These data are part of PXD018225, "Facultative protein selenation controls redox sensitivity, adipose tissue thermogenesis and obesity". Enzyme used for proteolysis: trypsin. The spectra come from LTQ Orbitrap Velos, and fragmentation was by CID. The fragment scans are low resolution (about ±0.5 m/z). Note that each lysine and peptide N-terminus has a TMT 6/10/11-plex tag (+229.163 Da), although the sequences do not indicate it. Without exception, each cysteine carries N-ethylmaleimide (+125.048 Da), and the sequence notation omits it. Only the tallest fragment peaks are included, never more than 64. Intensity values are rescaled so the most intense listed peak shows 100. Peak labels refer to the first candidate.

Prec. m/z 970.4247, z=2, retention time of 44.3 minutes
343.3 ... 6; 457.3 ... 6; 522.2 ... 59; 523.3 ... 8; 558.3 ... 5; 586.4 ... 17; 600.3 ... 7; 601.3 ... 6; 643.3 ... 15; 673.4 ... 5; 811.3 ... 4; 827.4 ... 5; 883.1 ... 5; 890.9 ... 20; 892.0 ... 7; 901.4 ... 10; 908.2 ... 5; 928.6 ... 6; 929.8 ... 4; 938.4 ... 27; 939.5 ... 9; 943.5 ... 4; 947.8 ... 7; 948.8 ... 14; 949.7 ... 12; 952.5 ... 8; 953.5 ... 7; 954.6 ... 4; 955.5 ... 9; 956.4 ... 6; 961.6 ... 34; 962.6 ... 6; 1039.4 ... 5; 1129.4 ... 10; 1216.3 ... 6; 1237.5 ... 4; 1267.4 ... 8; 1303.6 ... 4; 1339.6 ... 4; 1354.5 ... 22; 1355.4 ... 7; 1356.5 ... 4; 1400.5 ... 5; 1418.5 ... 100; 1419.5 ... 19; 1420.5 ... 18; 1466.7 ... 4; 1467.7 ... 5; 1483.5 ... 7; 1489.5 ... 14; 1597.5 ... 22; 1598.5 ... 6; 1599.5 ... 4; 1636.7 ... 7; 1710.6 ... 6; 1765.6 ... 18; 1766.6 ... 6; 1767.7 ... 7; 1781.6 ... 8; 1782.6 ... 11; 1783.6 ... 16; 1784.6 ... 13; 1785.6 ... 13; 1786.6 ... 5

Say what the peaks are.
y4 (522.2) | y7 (811.3) | y8 (1039.4) | y9 (1267.4) | y10 (1354.5) | y11 (1483.5) | y12 (1597.5) | b1 (343.3) | b2 (457.3) | b3 (586.4) | b4 (673.4) | b5 (901.4) | b6 (1129.4) | b7 (1216.3) | b8 (1303.6) | b9 (1418.5) | b10 (1489.5) | b11 (1636.7) | b12 (1765.6) | b9-H2O (1400.5) | a3 (558.3) | p-H2O++ (961.6) | y4 isotope (523.3) | y10 isotope (1355.4) | b9 isotope (1419.5) | y12 isotope (1598.5) | b12 isotope (1766.6)

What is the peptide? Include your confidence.
#1 LNESCCSSDAFER | 99%

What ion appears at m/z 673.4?
The signal at m/z 673.4 is annotated b4: the first 4 residues (LNES), charge 1+.